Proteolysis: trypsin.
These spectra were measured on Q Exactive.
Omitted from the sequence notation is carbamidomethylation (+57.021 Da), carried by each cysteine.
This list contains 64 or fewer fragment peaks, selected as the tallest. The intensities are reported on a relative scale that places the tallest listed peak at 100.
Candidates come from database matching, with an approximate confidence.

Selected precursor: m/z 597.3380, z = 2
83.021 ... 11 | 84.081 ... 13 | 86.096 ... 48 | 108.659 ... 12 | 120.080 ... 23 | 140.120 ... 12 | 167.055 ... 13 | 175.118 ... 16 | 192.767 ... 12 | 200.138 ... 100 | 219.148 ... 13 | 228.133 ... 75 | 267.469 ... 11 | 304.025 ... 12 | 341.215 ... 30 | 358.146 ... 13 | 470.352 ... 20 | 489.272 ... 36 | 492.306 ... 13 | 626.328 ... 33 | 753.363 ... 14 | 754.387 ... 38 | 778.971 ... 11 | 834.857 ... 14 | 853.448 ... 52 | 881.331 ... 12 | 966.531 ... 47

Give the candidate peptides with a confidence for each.
1) NILVQHGVTGR | 99%

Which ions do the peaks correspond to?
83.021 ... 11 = ? | 84.081 ... 13 = ? | 86.096 ... 48 = imm. L/I | 108.659 ... 12 = ? | 120.080 ... 23 = ? | 140.120 ... 12 = ? | 167.055 ... 13 = ? | 175.118 ... 16 = y(1) | 192.767 ... 12 = ? | 200.138 ... 100 = a(2) | 219.148 ... 13 = ? | 228.133 ... 75 = b(2) | 267.469 ... 11 = ? | 304.025 ... 12 = ? | 341.215 ... 30 = b(3) | 358.146 ... 13 = ? | 470.352 ... 20 = ? | 489.272 ... 36 = y(5) | 492.306 ... 13 = ? | 626.328 ... 33 = y(6) | 753.363 ... 14 = ? | 754.387 ... 38 = y(7) | 778.971 ... 11 = ? | 834.857 ... 14 = ? | 853.448 ... 52 = y(8) | 881.331 ... 12 = ? | 966.531 ... 47 = y(9)

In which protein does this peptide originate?
site-specific DNA-methyltransferase (adenine-specific) (NITMOv2_1966, A0A0K2GBQ7), residues 120 to 130.

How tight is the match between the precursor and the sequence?
The calculated m/z is 597.3411, so the error is -5.2 ppm.

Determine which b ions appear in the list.
b2 and b3.

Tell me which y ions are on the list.
y1, y5, y6, y7, y8 and y9.